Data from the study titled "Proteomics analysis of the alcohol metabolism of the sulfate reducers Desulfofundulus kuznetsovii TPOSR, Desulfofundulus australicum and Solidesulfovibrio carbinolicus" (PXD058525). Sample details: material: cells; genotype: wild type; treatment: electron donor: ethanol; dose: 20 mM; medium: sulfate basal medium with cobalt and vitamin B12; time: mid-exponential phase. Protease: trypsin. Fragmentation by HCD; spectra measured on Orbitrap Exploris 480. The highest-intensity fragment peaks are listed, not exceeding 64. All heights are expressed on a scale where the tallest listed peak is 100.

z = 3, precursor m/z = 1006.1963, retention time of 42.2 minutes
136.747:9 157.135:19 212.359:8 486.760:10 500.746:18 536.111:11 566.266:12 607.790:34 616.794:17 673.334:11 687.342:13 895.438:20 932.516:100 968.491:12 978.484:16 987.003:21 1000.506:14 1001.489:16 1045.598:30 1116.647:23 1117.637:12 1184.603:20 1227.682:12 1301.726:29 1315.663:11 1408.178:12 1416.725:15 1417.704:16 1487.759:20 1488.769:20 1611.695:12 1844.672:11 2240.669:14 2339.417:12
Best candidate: AIPGVRAENFEMTLGEGQALPAFEELVK
Certainty: 90%
Modifications: none
Formula: C135H214N34O42S
Calculated monoisotopic mass: 3015.5376 Da
Precursor mass error: +9.8 ppm
Cleavages seen: 8 of 27
From protein: Trigger factor (tig, A0A4P6HLQ3)
Location: 178-205
Fragment annotation:
y8	932.52
y9	1045.60
y10	1116.65
y12	1301.73
y14	1487.76
y26 2+	1416.73
b11	1184.60
b12	1315.66
y11-NH3	1227.68
y26-NH3 2+	1408.18
a2	157.14
precursor-NH3 3+	1000.51
PAFEEL internal	687.34
y14 iso1	1488.77